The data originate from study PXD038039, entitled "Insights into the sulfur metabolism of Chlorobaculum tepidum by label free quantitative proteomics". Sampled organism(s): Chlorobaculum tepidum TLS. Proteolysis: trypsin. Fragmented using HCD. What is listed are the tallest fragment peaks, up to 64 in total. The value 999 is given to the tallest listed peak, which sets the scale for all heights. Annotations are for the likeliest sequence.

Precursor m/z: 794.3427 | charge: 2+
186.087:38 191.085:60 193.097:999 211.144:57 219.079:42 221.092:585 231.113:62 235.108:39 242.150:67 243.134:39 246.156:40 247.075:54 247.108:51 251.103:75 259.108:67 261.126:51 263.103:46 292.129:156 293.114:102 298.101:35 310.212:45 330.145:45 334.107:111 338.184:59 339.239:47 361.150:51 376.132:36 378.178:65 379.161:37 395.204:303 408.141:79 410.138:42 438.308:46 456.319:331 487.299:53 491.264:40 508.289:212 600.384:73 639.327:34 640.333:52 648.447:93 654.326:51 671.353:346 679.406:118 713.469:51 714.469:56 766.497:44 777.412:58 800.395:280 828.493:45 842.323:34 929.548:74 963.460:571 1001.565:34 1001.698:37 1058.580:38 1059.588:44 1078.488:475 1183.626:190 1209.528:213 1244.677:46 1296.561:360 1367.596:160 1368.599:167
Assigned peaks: 191.085: internal SM-CO; 193.097: a2; 219.079: internal SM; 221.092: b2; 235.108: internal YA; 247.075: internal MD; 292.129: b3; 293.114: internal YE; 334.107: internal SMD; 338.184: y2; 361.150: b4-H2O; 378.178: y3-NH3; 379.161: b4; 395.204: y3; 408.141: internal DYE; 410.138: internal MDY; 491.264: y4-NH3; 508.289: y4; 654.326: y5-NH3; 671.353: y5; 800.395: y6; 963.460: y7; 1078.488: y8; 1209.528: y9; 1296.561: y10; 1367.596: y11; 1368.599: y11 M+1
Proposed sequence: GYASMDYEYIGYR (confident, 99%)
PTMs: none
Calculated monoisotopic mass: 1586.6711 Da
Error: -0.2 ppm
Explained intensity: 71%
Backbone bonds with an ion: 10 of 12
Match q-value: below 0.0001
Protein match: Elongation factor 4 (lepA, Q8KCH0)
Organism: Chlorobaculum tepidum
Neutral mass: 1586.671 Da
Order taken from the database: G1-Y2, Y12-R13
Probable second peptide in the scan: IM(ox)IHQPSGGAQGQETDILIQAR (3+), giving 246.156: y2; 261.126: b2; 487.299: y4; 600.384: y5; 639.327: b5; 713.469: y6; 828.493: y7; 929.548: y8; 1058.580: y9